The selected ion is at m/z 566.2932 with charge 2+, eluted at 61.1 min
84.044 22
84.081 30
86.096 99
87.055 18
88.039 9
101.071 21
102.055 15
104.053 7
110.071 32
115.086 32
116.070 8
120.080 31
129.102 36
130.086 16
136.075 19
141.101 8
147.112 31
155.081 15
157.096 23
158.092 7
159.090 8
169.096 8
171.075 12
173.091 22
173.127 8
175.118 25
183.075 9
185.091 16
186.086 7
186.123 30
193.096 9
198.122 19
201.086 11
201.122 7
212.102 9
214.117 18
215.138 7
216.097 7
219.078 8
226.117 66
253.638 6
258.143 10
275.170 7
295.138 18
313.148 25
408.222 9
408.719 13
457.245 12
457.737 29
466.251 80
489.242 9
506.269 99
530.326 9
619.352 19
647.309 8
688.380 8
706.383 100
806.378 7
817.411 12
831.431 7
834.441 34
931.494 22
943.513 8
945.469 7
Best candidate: EAPQSLPFSR, 99%
Theoretical neutral mass: 1130.5720 Da; Mass error: -0.2 ppm; Bonds covered: 6 of 9; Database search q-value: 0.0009; Protein match: Tight junction protein 2a (zona occludens 2) (TJP2, A0A671XIC6)
Assignments: 84.04 [imm. E-H2O], 86.10 [imm. L/I], 101.07 [imm. Q], 102.06 [a1], 120.08 [imm. F], 141.10 [internal AP-CO], 158.09 [y1-NH3], 169.10 [internal AP], 173.09 [a2], 173.13 [internal SL-CO], 175.12 [y1], 183.08 [b2-H2O], 198.12 [internal PQ-CO], 201.09 [b2], 201.12 [internal SL], 216.10 [internal QS], 226.12 [internal PQ], 295.14 [internal PQS-H2O], 313.15 [internal PQS], 408.72 [y7-H2O^2], 457.25 [y8-H2O^2], 457.74 [y8-NH3^2], 466.25 [y8^2], 489.24 [y4-NH3], 506.27 [y4], 619.35 [y5], 688.38 [y6-H2O], 706.38 [y6], 817.41 [y7-NH3], 834.44 [y7], 931.49 [y8]

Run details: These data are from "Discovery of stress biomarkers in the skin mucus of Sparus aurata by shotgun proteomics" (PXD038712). This sample is of Sparus aurata origin. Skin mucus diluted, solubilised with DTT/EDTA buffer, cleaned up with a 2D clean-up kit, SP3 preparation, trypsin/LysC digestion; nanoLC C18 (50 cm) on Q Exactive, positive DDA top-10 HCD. Sample conditions: material: skin mucus; treatment: repeated net-handling. For digestion, trypsin was used. Spectrometer: Q Exactive.